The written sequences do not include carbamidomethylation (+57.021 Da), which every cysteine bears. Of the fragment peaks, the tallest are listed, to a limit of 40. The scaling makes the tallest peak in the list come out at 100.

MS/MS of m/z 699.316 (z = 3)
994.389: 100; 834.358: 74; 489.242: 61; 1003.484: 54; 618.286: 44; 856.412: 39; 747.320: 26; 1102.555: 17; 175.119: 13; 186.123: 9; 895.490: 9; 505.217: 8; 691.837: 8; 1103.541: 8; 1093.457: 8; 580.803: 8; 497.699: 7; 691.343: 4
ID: GKPQSASAEFVCSEEGGAER
Assignment confidence: 0.90
PTMs: only the fixed ones; Elemental formula: C85H134N26O34S; Backbone bonds with an ion: 9 of 19; Source protein: Ribosomal RNA large subunit methyltransferase M (rlmM, Q88L23); Residues: 35-54; Stretches of unproven order: G1-K2, P3-E9, G16-E19
Labelled peaks:
y9: 994.389
y8: 834.358
y5: 489.242
b10: 1003.484
y6: 618.286
b9: 856.412
y7: 747.320
b11: 1102.555
y1: 175.119
b2: 186.123
y10: 1093.457
y9++: 497.699

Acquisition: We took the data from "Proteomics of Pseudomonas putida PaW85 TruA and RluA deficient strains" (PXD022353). Sample: Pseudomonas putida KT2440. Enzyme used for proteolysis: trypsin. MS used: LTQ Orbitrap XL.